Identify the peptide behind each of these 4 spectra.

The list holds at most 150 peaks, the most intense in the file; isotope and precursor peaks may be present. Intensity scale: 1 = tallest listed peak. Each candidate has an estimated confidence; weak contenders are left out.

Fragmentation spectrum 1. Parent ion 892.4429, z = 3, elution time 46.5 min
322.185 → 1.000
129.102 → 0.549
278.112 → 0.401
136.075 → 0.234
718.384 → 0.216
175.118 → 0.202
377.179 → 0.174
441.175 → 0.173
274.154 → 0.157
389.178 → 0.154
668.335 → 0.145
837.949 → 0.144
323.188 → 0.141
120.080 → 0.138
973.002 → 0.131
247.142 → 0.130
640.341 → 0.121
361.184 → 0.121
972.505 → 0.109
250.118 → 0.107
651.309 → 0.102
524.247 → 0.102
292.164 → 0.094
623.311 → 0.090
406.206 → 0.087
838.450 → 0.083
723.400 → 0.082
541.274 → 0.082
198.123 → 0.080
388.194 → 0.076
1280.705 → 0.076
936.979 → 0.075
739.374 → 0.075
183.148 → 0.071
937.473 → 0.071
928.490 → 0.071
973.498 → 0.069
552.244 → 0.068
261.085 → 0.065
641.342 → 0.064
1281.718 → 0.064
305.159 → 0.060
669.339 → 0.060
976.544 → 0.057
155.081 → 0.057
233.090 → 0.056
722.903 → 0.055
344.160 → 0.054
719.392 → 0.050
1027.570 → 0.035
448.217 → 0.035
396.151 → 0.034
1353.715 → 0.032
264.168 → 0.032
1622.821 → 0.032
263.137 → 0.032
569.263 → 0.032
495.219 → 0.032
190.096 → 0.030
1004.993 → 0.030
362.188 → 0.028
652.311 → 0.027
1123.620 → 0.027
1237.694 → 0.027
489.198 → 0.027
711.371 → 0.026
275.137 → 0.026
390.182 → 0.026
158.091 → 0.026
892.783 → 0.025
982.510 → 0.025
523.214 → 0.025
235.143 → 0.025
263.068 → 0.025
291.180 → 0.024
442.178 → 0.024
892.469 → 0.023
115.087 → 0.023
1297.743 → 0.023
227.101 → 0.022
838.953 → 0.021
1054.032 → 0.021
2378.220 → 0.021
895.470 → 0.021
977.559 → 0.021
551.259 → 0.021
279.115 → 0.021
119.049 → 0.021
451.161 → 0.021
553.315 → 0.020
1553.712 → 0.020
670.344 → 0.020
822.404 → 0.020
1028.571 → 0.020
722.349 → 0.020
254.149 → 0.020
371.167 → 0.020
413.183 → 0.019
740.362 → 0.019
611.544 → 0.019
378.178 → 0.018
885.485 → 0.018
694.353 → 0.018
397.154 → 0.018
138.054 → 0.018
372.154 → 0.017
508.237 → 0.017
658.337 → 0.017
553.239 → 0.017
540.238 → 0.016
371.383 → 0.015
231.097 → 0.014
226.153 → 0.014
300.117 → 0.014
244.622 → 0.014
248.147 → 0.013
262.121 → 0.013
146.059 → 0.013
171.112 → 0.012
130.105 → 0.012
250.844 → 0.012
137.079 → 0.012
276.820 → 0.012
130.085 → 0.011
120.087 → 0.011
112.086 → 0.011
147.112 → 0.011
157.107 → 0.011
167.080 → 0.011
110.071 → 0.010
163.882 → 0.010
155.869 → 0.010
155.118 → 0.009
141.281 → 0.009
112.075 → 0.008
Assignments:
175.12 → y1
322.19 → y2
718.38 → y6
722.90 → y13²⁺
837.95 → y15²⁺
1054.03 → y19²⁺
292.16 → b2
406.21 → b3
668.34 → b5
739.37 → b6
157.11 → y1-H2O
158.09 → y1-NH3
305.16 → y2-NH3
928.49 → y8-NH3
1027.57 → y9-NH3
1280.71 → y12-NH3
274.15 → b2-H2O
275.14 → b2-NH3
388.19 → b3-H2O
389.18 → b3-NH3
551.26 → b4-H2O
552.24 → b4-NH3
651.31 → b5-NH3
722.35 → b6-NH3
361.18 → b6-H2O²⁺
822.40 → b7-CH4SO
264.17 → a2
640.34 → a5
155.08 → PG internal
171.11 → VA internal
231.10 → TE internal
235.14 → YV-CO internal
250.12 → YN-CO internal
254.15 → PGV internal
263.07 → M[+15.9949]D internal
263.14 → YV internal
278.11 → YN internal
377.18 → NYV internal
441.18 → YNY internal
448.22 → NYVA internal
112.09 → immonium R-NH3
120.08 → immonium F
136.08 → immonium Y
137.08 → immonium Y M+1
279.12 → YN internal M+1
323.19 → y2 M+1
390.18 → b3-NH3 M+1
442.18 → YNY internal M+1
641.34 → a5 M+1
652.31 → b5-NH3 M+1
669.34 → b5 M+1
670.34 → b5 M+2
719.39 → y6 M+1
723.40 → y13²⁺ M+1
838.45 → y15²⁺ M+1
838.95 → y15²⁺ M+2
1028.57 → y9-NH3 M+1
1281.72 → y12-NH3 M+1
Plausible peptides:
1) KYNYVAM[+15.9949]DTEFPGVVARPIGEFR: 99%

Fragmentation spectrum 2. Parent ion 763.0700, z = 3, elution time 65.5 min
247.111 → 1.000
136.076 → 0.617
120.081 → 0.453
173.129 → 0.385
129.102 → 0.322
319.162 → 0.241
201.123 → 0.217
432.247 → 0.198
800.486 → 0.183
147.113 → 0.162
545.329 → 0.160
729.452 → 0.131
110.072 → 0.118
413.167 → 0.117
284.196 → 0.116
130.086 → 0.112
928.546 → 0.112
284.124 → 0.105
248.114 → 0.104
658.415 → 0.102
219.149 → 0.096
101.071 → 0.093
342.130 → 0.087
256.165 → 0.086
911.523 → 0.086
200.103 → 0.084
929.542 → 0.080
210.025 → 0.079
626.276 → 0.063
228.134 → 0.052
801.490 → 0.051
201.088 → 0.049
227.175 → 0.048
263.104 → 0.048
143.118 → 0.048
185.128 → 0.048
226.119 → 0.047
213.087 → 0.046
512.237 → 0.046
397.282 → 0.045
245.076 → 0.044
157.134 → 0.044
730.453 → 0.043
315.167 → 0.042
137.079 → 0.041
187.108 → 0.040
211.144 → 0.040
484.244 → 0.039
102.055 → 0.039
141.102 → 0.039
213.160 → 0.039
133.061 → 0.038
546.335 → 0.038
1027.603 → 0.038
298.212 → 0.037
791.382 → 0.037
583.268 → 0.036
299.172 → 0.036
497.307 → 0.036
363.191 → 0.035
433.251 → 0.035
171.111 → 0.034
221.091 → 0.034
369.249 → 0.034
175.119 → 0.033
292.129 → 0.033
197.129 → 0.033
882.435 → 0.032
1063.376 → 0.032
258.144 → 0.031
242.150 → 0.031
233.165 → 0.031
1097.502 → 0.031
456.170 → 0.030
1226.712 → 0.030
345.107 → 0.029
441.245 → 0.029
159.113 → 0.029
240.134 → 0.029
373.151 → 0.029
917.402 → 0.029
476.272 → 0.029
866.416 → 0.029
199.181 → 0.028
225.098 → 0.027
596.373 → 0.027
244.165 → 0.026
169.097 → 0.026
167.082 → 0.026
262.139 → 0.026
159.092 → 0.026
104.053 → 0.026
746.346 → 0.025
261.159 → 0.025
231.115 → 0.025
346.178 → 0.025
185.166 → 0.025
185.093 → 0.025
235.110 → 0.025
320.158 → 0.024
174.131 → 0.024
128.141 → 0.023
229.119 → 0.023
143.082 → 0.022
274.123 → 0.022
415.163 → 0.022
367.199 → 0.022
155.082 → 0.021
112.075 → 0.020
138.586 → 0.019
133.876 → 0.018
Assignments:
147.11 → y1
262.14 → y2
319.16 → y3
432.25 → y4
545.33 → y5
658.42 → y6
729.45 → y7
800.49 → y8
928.55 → y9
1226.71 → y13
201.12 → b2
315.17 → b3
129.10 → y1-H2O
130.09 → y1-NH3
911.52 → y9-NH3
173.13 → a2
200.10 → GAA internal
242.15 → AVA internal
256.17 → AAI internal
284.20 → LIG internal
292.13 → AYG internal
298.21 → AIL internal
299.17 → AVQ internal
342.13 → PDE internal
369.25 → AAIL internal
397.28 → ILIG internal
413.17 → PDEA internal
456.17 → NPDE internal
512.24 → PDEAV internal
101.07 → immonium Q
102.06 → immonium E
136.08 → immonium Y
137.08 → immonium Y M+1
174.13 → a2 M+1
433.25 → y4 M+1
546.34 → y5 M+1
730.45 → y7 M+1
801.49 → y8 M+1
929.54 → y9 M+1
Plausible peptides:
1) SINPDEAVAYGAAVQAAILIGDK selected as M+1: 90%

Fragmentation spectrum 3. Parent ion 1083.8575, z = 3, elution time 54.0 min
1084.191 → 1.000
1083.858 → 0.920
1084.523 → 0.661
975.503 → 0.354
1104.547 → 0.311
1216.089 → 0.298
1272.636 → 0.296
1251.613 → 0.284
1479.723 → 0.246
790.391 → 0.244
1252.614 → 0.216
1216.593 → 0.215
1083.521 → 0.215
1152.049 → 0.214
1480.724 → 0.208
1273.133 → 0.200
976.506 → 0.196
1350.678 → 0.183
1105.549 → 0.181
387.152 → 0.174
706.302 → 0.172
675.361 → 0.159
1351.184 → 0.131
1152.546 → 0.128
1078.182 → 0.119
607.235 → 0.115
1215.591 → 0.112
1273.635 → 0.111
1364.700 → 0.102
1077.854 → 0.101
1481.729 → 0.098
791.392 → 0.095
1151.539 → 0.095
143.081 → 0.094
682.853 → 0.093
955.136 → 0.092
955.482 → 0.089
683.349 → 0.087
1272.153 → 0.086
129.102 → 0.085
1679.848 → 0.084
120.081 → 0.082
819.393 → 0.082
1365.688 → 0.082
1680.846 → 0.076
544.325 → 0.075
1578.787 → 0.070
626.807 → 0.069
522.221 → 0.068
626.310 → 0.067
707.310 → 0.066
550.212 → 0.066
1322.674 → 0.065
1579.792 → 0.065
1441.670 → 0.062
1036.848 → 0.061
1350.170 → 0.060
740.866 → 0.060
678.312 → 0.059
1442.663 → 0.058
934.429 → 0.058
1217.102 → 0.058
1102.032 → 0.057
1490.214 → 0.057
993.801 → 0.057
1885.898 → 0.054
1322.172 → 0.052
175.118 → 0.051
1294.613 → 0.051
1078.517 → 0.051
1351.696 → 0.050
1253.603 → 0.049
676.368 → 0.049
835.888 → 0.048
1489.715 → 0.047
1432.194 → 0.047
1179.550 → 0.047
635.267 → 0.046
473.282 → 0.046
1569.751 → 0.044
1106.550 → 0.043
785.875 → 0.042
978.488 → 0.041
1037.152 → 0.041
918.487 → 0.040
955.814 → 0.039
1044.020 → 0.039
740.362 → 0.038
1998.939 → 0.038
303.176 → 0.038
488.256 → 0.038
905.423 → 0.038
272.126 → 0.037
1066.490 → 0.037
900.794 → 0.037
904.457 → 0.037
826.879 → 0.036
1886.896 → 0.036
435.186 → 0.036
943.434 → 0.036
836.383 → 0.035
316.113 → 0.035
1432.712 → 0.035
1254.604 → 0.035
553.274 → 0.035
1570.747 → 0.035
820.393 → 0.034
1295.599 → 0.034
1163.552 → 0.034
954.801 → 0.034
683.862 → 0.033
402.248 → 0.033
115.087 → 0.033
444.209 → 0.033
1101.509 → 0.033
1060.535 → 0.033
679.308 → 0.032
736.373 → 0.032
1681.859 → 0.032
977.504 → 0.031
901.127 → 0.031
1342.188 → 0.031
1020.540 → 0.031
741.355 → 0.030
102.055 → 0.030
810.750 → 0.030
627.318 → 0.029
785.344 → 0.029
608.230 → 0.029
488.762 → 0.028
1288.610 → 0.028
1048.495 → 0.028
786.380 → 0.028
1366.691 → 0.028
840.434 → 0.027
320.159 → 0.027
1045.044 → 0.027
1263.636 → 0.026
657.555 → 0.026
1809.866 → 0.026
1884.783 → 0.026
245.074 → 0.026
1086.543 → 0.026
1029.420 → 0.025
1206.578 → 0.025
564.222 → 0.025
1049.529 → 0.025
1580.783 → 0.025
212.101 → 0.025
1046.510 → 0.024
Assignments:
175.12 → y1
303.18 → y2
402.25 → y3
473.28 → y4
544.33 → y5
675.36 → y6
790.39 → y7
918.49 → y8
975.50 → y9
488.26 → y9²⁺
1104.55 → y10
1251.61 → y11
626.31 → y11²⁺
1364.70 → y12
682.85 → y12²⁺
1479.72 → y13
740.36 → y13²⁺
1578.79 → y14
1679.85 → y15
840.43 → y15²⁺
978.49 → y17²⁺
1044.02 → y18²⁺
1101.51 → y19²⁺
1152.05 → y20²⁺
1216.09 → y21²⁺
1272.64 → y22²⁺
1322.17 → y23²⁺
1350.68 → y24²⁺
1432.19 → y25²⁺
1489.72 → y26²⁺
143.08 → b2
272.13 → b3
387.15 → b4
550.21 → b5
607.24 → b6
706.30 → b7
819.39 → b8
1163.55 → b11
1294.61 → b12
1441.67 → b13
785.88 → b14²⁺
943.43 → b17²⁺
1998.94 → b18
1086.54 → y10-H2O
1263.64 → y22-H2O²⁺
934.43 → b17-H2O²⁺
115.09 → a2
522.22 → a5
678.31 → a7
791.39 → a8
1077.85 → precursor-H2O³⁺
1083.86 → precursor³⁺
316.11 → AED internal
320.16 → YGV internal
435.19 → DYGV internal
102.06 → immonium E
120.08 → immonium F
488.76 → y9²⁺ M+1
626.81 → y11²⁺ M+1
676.37 → y6 M+1
683.35 → y12²⁺ M+1
707.31 → b7 M+1
740.87 → y13²⁺ M+1
786.38 → b14²⁺ M+1
820.39 → b8 M+1
976.51 → y9 M+1
977.50 → y9 M+2
1078.18 → precursor-H2O³⁺ M+1
1078.52 → precursor-H2O³⁺ M+2
1084.19 → precursor³⁺ M+1
1084.52 → precursor³⁺ M+2
1105.55 → y10 M+1
1106.55 → y10 M+2
1152.55 → y20²⁺ M+1
1216.59 → y21²⁺ M+1
1217.10 → y21²⁺ M+2
1252.61 → y11 M+1
1273.13 → y22²⁺ M+1
1273.64 → y22²⁺ M+2
1322.67 → y23²⁺ M+1
1351.18 → y24²⁺ M+1
1351.70 → y24²⁺ M+2
1442.66 → b13 M+1
1480.72 → y13 M+1
1481.73 → y13 M+2
1490.21 → y26²⁺ M+1
1579.79 → y14 M+1
1580.78 → y14 M+2
1680.85 → y15 M+1
1681.86 → y15 M+2
Plausible peptides:
1) AAEDYGVIKTDMFQ[+0.9840]TVDLFEGKDMAAVQR: 95%

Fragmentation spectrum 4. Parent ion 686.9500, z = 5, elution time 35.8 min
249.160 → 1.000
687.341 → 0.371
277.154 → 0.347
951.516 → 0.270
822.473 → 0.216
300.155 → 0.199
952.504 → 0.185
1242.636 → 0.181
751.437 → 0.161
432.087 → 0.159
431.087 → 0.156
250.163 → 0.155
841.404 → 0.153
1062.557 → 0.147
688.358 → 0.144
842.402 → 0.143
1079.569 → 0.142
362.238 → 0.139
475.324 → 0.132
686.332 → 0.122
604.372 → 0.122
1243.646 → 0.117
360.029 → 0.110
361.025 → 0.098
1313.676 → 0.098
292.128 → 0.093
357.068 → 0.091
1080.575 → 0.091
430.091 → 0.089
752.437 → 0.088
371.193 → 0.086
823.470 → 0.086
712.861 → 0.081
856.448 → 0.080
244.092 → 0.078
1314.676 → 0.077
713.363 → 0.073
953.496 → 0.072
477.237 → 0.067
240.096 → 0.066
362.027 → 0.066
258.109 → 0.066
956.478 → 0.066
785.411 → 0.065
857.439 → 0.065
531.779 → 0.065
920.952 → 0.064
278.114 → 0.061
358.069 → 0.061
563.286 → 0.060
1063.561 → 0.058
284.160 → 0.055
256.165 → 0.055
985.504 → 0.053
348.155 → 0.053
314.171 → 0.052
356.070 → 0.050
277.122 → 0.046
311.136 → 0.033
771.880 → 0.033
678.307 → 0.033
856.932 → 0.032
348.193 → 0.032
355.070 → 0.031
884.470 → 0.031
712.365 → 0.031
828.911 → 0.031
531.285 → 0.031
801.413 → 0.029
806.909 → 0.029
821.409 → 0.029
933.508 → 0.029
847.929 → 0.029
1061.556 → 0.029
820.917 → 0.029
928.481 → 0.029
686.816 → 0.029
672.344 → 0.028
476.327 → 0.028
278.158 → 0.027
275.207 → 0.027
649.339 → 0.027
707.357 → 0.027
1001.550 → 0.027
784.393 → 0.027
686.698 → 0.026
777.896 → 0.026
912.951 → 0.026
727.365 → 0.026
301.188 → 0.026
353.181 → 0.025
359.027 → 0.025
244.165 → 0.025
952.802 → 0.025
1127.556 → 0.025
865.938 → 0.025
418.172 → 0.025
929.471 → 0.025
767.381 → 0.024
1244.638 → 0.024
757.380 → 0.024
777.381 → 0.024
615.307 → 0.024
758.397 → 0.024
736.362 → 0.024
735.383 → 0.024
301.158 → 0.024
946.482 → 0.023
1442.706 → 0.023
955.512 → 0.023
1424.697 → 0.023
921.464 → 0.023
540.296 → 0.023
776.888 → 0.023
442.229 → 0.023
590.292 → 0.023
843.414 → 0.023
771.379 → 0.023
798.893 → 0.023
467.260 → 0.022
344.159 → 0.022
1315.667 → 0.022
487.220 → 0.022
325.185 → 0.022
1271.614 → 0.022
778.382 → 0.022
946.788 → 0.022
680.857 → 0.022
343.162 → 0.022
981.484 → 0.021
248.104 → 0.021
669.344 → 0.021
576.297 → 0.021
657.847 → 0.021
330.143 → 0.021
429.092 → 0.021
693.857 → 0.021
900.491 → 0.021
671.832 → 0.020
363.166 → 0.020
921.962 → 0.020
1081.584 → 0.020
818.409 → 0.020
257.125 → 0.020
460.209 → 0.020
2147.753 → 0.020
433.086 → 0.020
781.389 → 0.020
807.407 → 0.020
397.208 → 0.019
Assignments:
275.21 → y2
362.24 → y3
475.32 → y4
604.37 → y5
751.44 → y6
822.47 → y7
951.52 → y8
1079.57 → y9
540.30 → y9²⁺
1242.64 → y10
1313.68 → y11
785.41 → y13²⁺
828.91 → y14²⁺
928.48 → y25³⁺
277.15 → b2
348.19 → b3
477.24 → b4
576.30 → b5
784.39 → b22³⁺
933.51 → y8-H2O
467.26 → y8-H2O²⁺
1061.56 → y9-H2O
1062.56 → y9-NH3
531.29 → y9-H2O²⁺
531.78 → y9-NH3²⁺
1424.70 → y12-NH3
712.37 → y12-H2O²⁺
712.86 → y12-NH3²⁺
776.89 → y13-NH3²⁺
757.38 → b8-H2O
249.16 → a2
240.10 → QE-H2O internal
244.09 → DQ internal
257.13 → QQ internal
258.11 → QE internal
292.13 → YQ internal
300.16 → AEV internal
314.17 → LAE internal
330.14 → EAF-H2O internal
343.16 → VDQ internal
344.16 → QSQ internal
348.16 → EAF internal
363.17 → QAY internal
371.19 → AEVA internal
250.16 → a2 M+1
278.16 → b2 M+1
301.16 → AEV internal M+1
476.33 → y4 M+1
713.36 → y12-NH3²⁺ M+1
752.44 → y6 M+1
823.47 → y7 M+1
1063.56 → y9-NH3 M+1
1080.58 → y9 M+1
1081.58 → y9 M+2
1243.65 → y10 M+1
1314.68 → y11 M+1
Plausible peptides:
1) YLAEVAAGDDKKGIVDQSQQAYQEAFEISKK selected as M+1: 90%

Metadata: The biological source of the sample is Homo sapiens. enzyme=trypsin. Fragmentation technique: HCD.